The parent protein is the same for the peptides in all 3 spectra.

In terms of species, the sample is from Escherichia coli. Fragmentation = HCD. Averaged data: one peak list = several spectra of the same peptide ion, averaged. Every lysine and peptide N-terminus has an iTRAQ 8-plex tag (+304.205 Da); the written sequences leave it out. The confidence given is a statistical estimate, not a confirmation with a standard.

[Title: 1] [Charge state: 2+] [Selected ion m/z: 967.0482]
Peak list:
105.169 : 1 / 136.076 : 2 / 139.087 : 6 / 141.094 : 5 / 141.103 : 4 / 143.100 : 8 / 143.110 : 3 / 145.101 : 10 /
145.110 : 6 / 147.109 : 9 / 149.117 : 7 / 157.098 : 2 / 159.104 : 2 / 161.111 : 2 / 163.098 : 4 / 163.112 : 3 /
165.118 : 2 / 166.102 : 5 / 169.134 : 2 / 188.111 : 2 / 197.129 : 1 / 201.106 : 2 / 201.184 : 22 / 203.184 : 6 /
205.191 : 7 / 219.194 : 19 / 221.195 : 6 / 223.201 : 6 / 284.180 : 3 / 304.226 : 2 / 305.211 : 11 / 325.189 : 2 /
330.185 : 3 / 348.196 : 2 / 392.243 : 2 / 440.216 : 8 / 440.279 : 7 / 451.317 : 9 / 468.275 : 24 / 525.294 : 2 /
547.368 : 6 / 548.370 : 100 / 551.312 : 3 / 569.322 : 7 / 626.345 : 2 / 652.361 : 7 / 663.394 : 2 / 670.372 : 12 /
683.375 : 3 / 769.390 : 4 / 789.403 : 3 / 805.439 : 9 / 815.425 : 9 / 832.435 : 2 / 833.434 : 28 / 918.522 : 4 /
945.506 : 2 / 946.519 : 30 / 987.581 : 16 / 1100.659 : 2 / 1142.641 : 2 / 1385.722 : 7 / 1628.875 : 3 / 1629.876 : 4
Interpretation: YTTYIPVQDPK
Confidence in the match: high, 99%
Fragment matches: 136.076 = imm Y, 169.134 = internal PV-CO, 197.129 = internal PV, 305.211 = tag ion, 325.189 = internal PVQ, 440.216 = internal PVQD, 440.279 = a1, 451.317 = y1, 468.275 = b1, 548.370 = y2, 551.312 = b2-H2O, 569.322 = b2, 652.361 = b3-H2O, 663.394 = y3, 670.372 = b3, 805.439 = a4, 815.425 = b4-H2O, 833.434 = b4, 918.522 = a5, 946.519 = b5, 987.581 = y6, 1100.659 = y7, 1142.641 = b7, 1385.722 = b9

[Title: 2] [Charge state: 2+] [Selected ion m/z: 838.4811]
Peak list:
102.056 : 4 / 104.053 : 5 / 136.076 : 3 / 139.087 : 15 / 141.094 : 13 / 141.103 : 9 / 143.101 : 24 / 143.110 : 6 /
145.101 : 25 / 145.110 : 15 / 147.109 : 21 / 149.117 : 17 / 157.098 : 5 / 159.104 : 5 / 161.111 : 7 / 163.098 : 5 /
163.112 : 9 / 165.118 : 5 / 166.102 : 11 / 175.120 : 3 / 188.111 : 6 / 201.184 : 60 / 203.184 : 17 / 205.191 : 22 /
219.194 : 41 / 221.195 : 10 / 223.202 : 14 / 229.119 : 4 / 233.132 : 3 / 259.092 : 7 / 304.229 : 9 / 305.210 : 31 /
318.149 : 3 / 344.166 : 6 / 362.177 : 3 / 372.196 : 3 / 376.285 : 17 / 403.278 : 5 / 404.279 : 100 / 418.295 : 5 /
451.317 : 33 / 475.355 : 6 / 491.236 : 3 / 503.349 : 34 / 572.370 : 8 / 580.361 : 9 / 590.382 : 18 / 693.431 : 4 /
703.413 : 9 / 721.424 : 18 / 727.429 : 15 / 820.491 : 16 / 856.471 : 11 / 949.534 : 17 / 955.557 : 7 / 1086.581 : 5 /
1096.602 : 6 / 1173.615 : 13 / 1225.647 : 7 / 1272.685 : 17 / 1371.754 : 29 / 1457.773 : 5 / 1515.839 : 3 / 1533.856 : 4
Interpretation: VVSMVEFEK
Confidence in the match: high, 99%
Fragment matches: 102.056 = imm E, 104.053 = imm M, 229.119 = internal VE, 305.210 = tag ion, 318.149 = internal VSM, 376.285 = a1, 404.279 = b1, 451.317 = y1, 475.355 = a2, 503.349 = b2, 572.370 = b3-H2O, 580.361 = y2, 590.382 = b3, 693.431 = a4, 703.413 = b4-H2O, 721.424 = b4, 727.429 = y3, 820.491 = b5, 856.471 = y4, 949.534 = b6, 1086.581 = y6, 1096.602 = b7, 1173.615 = y7, 1225.647 = b8, 1272.685 = y8

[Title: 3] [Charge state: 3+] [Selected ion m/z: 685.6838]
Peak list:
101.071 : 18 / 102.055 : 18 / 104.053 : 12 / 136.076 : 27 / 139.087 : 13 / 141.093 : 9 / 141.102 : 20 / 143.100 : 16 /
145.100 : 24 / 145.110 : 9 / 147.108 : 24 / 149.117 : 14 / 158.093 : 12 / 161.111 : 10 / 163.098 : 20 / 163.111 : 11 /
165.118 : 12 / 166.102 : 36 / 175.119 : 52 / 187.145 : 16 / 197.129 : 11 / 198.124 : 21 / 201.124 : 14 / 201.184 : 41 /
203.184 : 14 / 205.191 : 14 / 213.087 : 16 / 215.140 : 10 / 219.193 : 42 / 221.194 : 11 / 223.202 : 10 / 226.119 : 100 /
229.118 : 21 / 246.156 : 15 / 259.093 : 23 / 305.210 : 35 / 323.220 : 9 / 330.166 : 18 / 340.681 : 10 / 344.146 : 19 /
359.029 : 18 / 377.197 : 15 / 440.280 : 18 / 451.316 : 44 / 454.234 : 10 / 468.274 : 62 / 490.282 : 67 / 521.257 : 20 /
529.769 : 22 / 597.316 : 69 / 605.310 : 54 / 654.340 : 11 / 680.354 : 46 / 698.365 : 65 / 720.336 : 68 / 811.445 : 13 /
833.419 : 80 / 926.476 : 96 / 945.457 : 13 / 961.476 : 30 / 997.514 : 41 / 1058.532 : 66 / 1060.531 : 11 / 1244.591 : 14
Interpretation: YETIDAPQIDDLMAR
Confidence in the match: high, 99%
Fragment matches: 101.071 = imm Q, 102.055 = imm E, 104.053 = imm M, 136.076 = imm Y, 158.093 = y1-NH3, 175.119 = y1, 187.145 = internal TI-CO, 197.129 = internal TI-H2O, 198.124 = internal PQ-CO, 201.124 = internal ID-CO, 215.140 = internal TI, 226.119 = internal PQ, 229.118 = internal ID, 246.156 = y2, 305.210 = tag ion, 330.166 = internal TID, 344.146 = internal IDD, 377.197 = y3, 440.280 = a1, 454.234 = internal PQID, 468.274 = b1, 490.282 = y4, 521.257 = y9-NH3²⁺, 529.769 = y9²⁺, 597.316 = b2, 605.310 = y5, 680.354 = b3-H2O, 698.365 = b3, 720.336 = y6, 811.445 = b4, 833.419 = y7, 926.476 = b5, 961.476 = y8, 997.514 = b6, 1058.532 = y9, 1244.591 = y11

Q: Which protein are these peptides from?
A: ATP-dependent zinc metalloprotease FtsH (ftsH, P0AAI3).

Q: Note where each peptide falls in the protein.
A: YTTYIPVQDPK (66-76), VVSMVEFEK (379-387), YETIDAPQIDDLMAR (581-595).

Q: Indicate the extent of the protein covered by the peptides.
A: covered=35; length=644 residues; coverage=5%